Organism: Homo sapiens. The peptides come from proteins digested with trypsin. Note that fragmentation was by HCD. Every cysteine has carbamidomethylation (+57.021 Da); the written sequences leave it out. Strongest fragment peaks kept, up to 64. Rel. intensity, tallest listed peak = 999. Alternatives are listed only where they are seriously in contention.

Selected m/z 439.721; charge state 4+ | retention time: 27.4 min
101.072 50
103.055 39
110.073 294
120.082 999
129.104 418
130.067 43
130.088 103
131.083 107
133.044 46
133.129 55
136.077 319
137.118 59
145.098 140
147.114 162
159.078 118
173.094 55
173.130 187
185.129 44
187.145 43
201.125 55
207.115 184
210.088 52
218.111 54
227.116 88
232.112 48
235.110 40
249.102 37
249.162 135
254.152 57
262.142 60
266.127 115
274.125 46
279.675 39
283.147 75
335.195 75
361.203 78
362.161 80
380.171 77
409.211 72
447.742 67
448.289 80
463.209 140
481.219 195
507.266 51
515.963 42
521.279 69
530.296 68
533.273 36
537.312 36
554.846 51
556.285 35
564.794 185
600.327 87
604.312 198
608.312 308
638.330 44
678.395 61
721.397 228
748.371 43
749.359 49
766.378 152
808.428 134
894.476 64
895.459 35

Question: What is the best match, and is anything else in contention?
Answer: HQNTFSFKNDKFDK
Estimated probability: 0.99

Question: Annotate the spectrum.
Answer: imm(Q) (101.07) | imm(H) (110.07) | imm(F) (120.08) | y1-H2O (129.10) | y1-NH3 (130.09) | y1 (147.11) | FS-CO internal (207.12) | FS internal (235.11) | b2-NH3 (249.10) | y2 (262.14) | b2 (266.13) | b3-H2O (362.16) | b3 (380.17) | y3 (409.21) | y7++ (447.74) | b4-H2O (463.21) | b4 (481.22) | y8++ (521.28) | y4 (537.31) | y9-NH3++ (556.29) | y9++ (564.79) | y10++ (638.33) | y6-H2O (748.37) | y6-NH3 (749.36) | y6 (766.38) | y7 (894.48)

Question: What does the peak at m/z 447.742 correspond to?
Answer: m/z 447.742 represents y7++, namely the last 7 residues (KNDKFDK), charge 2+.

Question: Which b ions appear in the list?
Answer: b2, b3 and b4.

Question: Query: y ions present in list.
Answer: y1, y2, y3, y4, y6, y7, y8, y9 and y10.